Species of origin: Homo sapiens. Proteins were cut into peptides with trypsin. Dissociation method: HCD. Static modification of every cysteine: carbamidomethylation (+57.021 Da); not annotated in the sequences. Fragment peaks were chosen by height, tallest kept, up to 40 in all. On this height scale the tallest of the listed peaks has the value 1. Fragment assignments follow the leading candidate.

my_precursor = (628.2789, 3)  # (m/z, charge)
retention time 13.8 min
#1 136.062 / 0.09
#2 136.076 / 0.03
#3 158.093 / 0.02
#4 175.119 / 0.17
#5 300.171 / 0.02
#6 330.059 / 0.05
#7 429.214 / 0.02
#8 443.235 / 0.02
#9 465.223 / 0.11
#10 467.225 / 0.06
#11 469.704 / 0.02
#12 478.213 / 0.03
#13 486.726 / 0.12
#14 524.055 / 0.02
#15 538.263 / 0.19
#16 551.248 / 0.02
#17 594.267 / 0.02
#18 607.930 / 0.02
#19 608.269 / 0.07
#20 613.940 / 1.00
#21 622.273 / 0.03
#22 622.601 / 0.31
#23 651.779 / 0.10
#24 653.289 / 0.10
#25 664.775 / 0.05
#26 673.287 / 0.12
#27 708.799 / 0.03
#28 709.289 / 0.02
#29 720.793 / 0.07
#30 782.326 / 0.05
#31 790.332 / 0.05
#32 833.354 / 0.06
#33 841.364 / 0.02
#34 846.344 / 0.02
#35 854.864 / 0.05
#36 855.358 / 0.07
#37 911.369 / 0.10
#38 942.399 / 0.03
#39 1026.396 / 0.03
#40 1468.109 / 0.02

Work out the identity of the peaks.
[(622.601, "p-NH3^3+"), (538.263, "y4"), (175.119, "y1"), (486.726, "b7^2+"), (673.287, "b10^2+"), (653.289, "y5"), (911.369, "y7"), (720.793, "y11^2+"), (855.358, "b13^2+ 13C"), (467.225, "y3"), (854.864, "b13^2+"), (790.332, "b12^2+"), (782.326, "y6"), (664.775, "b10-NH3^2+"), (136.076, "imm. Y"), (622.273, "p-H2O^3+"), (708.799, "b11^2+"), (478.213, "b7-NH3^2+"), (1026.396, "y8"), (551.248, "b8^2+"), (158.093, "y1-NH3"), (300.171, "b4^2+"), (429.214, "b6^2+"), (846.344, "b13-NH3^2+"), (443.235, "b3")]

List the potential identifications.
- [Carbamyl]-KRDREEDEEDAYER | 0.99

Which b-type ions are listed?
b3, b4, b6, b7, b8, b10, b11, b12 and b13.

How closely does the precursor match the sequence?
The calculated m/z comes out at 628.2769, for an error of +3.2 ppm.